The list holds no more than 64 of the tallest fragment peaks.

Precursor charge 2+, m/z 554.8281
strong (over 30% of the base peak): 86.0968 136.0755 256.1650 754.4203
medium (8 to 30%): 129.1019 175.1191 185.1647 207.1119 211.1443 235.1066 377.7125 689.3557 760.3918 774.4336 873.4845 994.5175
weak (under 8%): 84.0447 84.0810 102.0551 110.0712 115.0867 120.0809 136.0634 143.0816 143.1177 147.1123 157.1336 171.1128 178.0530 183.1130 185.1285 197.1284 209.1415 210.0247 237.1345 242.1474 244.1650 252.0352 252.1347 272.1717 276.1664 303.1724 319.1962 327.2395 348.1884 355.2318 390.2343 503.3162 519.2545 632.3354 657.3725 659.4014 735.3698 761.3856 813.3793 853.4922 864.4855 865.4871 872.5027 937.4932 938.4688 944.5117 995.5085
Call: AALVPGVQTPR
P(correct): 99%
Lower-ranked matches: n/a
Intensity explained: 51%
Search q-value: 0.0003
From protein: Methionine aminopeptidase (map, A0A9R0NU06)
Location: 5-15
Taxon: Amycolatopsis mediterranei
Order taken from the database: G6-T9
Labelled peaks: 175.1191: y1 +R, 272.1717: y2 +P, 657.3725: y6, 754.4203: y7 +P, 377.7125: y7++, 853.4922: y8 +V, 143.0816: b2 +AA, 256.1650: b3 +L, 355.2318: b4 +V, 115.0867: a2, 327.2395: a4, 157.1336: internal AL-CO, 185.1285: internal AL, 197.1284: internal VP, 84.0447: immonium Q-NH3, 86.0968: immonium L/I

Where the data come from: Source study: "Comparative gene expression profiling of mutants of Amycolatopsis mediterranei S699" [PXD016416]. Sample: Amycolatopsis mediterranei S699. Experimental condition: material: cells. Digestion enzyme: trypsin. Recorded on Q Exactive.